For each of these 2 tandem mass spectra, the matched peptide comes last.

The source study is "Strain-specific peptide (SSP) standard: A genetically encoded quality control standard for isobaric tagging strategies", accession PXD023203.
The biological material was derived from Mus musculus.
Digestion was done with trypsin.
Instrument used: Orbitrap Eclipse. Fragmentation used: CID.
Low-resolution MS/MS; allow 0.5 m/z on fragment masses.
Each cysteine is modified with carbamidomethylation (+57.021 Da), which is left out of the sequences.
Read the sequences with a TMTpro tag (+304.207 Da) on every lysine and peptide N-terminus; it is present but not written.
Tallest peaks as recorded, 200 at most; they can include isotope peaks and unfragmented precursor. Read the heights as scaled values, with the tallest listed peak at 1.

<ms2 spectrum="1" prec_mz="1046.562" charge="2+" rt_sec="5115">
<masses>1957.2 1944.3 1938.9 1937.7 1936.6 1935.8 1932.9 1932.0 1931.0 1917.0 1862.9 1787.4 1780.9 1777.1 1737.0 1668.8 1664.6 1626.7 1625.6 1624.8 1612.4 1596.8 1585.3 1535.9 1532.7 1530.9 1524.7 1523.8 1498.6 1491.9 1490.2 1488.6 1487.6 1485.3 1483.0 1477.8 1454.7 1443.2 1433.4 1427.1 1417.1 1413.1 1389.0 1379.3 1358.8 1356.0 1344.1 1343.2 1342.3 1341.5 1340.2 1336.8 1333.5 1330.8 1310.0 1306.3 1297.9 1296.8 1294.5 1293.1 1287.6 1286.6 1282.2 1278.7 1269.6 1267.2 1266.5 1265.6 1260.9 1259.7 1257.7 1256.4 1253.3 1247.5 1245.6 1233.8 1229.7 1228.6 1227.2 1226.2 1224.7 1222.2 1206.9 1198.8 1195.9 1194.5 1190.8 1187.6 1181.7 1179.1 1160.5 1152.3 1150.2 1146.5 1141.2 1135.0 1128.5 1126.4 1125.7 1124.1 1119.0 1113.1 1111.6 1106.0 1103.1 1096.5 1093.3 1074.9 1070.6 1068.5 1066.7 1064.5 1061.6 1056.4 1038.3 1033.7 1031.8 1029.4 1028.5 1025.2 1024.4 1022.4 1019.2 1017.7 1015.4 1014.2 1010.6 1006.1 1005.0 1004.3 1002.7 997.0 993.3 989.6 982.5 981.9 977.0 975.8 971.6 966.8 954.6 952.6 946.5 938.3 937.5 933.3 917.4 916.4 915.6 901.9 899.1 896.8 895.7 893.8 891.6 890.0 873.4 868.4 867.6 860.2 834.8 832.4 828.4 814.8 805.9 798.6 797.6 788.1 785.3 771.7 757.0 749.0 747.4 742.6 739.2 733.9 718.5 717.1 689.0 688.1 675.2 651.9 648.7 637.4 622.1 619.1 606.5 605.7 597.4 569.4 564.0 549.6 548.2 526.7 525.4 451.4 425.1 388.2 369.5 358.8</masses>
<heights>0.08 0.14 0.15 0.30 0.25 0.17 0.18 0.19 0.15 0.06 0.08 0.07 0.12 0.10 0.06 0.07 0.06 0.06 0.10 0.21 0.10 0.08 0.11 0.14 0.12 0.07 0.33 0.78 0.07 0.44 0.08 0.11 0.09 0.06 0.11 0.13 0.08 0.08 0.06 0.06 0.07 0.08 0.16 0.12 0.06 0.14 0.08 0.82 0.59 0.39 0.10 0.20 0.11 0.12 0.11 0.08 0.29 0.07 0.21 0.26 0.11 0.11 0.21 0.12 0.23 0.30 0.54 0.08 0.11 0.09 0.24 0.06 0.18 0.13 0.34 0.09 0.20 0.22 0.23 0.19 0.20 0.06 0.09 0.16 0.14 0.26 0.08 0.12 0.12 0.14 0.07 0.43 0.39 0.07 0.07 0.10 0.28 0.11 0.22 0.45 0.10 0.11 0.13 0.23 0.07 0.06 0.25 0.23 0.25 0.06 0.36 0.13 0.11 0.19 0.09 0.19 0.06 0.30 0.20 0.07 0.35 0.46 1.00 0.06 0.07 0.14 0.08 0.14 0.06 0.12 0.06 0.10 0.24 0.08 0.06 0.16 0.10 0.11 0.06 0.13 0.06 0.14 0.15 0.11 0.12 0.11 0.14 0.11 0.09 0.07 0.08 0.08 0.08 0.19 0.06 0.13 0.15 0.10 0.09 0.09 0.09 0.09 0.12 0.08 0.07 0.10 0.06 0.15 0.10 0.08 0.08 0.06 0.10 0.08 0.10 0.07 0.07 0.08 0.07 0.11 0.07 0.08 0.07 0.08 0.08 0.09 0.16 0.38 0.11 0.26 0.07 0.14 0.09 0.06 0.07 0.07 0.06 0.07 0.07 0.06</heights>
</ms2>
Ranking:
1. YTPEQVAMATVTALHR [0.90]
PTMs: only the fixed ones
Chemical formula: C86[13C]7H151N23[15N]2O27S
Protein's organism: Mus musculus
Observed mass: 2091.109 Da
Stretches of unproven order: P3-V6, A7-M8, T10-V11, H15-R16
Peak assignments: y3 +LHR at 425.1 | y5 +TA at 597.4 | y7 +TV at 797.6 | y8 +A at 868.4 | y10 +AM at 1070.6 | y14 at 1523.8 | y15 +T at 1624.8 | b2 +YT at 569.4 | b6 at 1022.4 | b8 +AM at 1224.7 | b12 at 1596.8 | b14 +AL at 1780.9 | y9-NH3 at 982.5 | b9-NH3 at 1278.7 | b11-H2O at 1477.8 | y14 13C at 1524.7

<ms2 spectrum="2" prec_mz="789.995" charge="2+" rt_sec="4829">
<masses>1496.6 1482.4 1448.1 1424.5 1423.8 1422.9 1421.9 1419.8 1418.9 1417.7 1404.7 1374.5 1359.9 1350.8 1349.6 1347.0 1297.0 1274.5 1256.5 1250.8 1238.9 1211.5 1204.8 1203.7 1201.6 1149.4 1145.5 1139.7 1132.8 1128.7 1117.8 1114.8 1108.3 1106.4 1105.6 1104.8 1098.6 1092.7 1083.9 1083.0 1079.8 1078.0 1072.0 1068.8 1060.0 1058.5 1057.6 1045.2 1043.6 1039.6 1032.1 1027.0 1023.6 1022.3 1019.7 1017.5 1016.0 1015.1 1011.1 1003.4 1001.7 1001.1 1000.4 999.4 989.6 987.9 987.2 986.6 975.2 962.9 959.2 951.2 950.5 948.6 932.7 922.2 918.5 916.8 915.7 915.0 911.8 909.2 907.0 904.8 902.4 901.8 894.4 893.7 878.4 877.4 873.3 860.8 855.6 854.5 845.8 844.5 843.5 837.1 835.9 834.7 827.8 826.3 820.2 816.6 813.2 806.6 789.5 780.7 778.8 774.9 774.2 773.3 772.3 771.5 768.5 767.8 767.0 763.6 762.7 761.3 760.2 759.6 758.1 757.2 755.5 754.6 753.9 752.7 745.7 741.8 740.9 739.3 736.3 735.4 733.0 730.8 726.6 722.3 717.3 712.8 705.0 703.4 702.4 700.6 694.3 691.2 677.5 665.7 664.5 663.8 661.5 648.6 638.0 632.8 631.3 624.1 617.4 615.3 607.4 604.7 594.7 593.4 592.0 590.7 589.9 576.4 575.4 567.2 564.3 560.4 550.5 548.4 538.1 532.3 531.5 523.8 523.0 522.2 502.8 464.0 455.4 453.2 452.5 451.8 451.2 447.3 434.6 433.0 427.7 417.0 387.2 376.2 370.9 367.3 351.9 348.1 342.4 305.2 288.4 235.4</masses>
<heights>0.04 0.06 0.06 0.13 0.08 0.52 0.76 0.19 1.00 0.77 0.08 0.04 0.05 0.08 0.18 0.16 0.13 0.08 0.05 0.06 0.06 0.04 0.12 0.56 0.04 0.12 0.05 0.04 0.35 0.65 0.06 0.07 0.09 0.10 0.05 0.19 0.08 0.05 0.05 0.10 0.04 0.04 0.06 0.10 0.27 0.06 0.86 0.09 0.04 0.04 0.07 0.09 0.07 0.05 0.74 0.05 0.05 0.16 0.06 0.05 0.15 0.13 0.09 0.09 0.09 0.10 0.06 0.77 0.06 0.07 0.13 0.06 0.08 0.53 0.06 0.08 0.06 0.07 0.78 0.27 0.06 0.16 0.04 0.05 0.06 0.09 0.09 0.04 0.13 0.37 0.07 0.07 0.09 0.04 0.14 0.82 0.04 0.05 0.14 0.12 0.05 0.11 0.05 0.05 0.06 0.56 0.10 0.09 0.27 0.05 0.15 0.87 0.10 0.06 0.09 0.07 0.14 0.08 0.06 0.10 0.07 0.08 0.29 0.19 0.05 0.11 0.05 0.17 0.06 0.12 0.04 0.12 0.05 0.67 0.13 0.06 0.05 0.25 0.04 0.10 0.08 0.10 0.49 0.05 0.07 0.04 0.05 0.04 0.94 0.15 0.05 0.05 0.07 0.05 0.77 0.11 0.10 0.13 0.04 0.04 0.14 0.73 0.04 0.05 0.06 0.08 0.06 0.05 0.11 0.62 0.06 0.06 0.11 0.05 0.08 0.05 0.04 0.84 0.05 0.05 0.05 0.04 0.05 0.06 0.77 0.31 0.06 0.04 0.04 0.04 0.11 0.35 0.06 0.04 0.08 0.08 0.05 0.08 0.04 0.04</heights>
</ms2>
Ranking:
1. AAIAAAAAAAAK [0.99]
PTMs: only the fixed ones
Chemical formula: C58[13C]14H125N15[15N]4O19
Protein's organism: Mus musculus
Observed mass: 1577.975 Da
Stretches of unproven order: none
Peak assignments: y1 +K at 451.2 | y2 +A at 522.2 | y3 +A at 593.4 | y4 +A at 664.5 | y5 +A at 735.4 | y6 +A at 806.6 | y7 +A at 877.4 | y8 +A at 948.6 | y9 +A at 1019.7 | y10 +I at 1132.8 | y11 +A at 1203.7 | b1 +A at 376.2 | b2 +A at 447.3 | b3 +I at 560.4 | b4 +A at 631.3 | b5 +A at 702.4 | b6 +A at 773.3 | b7 +A at 844.5 | b8 +A at 915.7 | b9 +A at 986.6 | b10 +A at 1057.6 | b11 +A at 1128.7 | y3-H2O at 575.4 | y3-NH3 at 576.4 | b10-H2O at 1039.6 | y4 13C at 665.7 | b5 13C at 703.4 | y5 13C at 736.3 | b6 13C at 774.2 | y7 13C at 878.4 | b8 13C at 916.8 | b10 13C at 1058.5 | y11 13C at 1204.8